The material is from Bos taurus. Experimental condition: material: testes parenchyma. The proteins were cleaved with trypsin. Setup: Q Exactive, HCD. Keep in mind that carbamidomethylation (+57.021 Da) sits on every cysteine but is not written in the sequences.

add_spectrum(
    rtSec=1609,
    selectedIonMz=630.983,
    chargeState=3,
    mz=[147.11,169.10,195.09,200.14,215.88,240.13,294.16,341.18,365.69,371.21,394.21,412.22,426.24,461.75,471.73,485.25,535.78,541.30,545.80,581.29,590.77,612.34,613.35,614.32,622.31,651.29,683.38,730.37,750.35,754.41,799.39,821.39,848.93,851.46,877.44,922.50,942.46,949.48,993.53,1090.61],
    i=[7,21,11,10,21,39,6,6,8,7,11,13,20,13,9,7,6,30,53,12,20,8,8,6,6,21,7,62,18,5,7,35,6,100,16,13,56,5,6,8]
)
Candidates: {"HGVEGGNVAKPDPEVTER": "90%"}
Modified residues: none | Cleavages seen: 8 of 17 | From protein: Hemopexin (HPX, Q3SZV7) | Organism: Bos taurus | Termini: one end was not made by the enzyme | Residues whose order the peaks leave open: E4-N7, P11-D12, P13-R18
Peak identities: 195.09 [b2] | 294.16 [b3] | 341.18 [internal KPD] | 365.69 [y6++] | 412.22 [internal AKPD] | 471.73 [y8++] | 535.78 [y9++] | 581.29 [b12++] | 651.29 [b7] | 730.37 [y6] | 750.35 [b8] | 799.39 [y15++] | 821.39 [b9] | 848.93 [y16++] | 877.44 [y17++] | 942.46 [y8] | 949.48 [b10]